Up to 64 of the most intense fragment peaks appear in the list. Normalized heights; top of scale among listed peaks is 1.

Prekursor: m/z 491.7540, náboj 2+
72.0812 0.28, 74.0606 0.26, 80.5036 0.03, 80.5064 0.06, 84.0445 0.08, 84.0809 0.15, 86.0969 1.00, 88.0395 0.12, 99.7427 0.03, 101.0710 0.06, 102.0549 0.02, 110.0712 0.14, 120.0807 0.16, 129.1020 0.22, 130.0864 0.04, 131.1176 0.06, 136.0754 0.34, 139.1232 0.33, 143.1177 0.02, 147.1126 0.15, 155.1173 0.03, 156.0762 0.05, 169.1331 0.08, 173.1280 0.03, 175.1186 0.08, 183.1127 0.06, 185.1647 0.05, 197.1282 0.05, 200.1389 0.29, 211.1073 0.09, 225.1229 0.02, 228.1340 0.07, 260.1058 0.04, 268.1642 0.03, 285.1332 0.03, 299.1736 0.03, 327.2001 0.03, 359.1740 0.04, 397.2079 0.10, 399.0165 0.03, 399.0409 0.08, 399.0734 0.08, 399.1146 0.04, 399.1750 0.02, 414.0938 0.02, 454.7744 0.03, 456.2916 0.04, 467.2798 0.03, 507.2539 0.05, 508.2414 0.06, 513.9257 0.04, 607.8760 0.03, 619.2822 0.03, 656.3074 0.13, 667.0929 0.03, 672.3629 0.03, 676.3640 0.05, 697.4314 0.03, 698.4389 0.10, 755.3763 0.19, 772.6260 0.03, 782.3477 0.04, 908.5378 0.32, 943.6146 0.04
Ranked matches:
- NLVMQYSK 95%
Calculated monoisotopic mass: 981.4954 Da; Precursor error: -1.9 ppm; Share of listed intensity explained: 54%; Backbone bonds with an ion: 4 of 7; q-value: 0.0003; Measured neutral mass: 981.493 Da
Assignments: V immonium = 72.0812, Q-NH3 immonium = 84.0445, K-NH3 immonium = 84.0809, L/I immonium = 86.0969, Q immonium = 101.0710, y1-H2O = 129.1020, y1-NH3 = 130.0864, Y immonium = 136.0754, y1 = 147.1126, a2 = 200.1389, b2-NH3 = 211.1073, b2 = 228.1340, MQ internal = 260.1058, b3 = 327.2001, VMQ internal = 359.1740, y3 = 397.2079, y4-H2O = 507.2539, y4-NH3 = 508.2414, y5 = 656.3074, y6 = 755.3763

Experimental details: Sample from Schistosoma mansoni. The protease here was trypsin. Mass spectrometer: Q Exactive HF.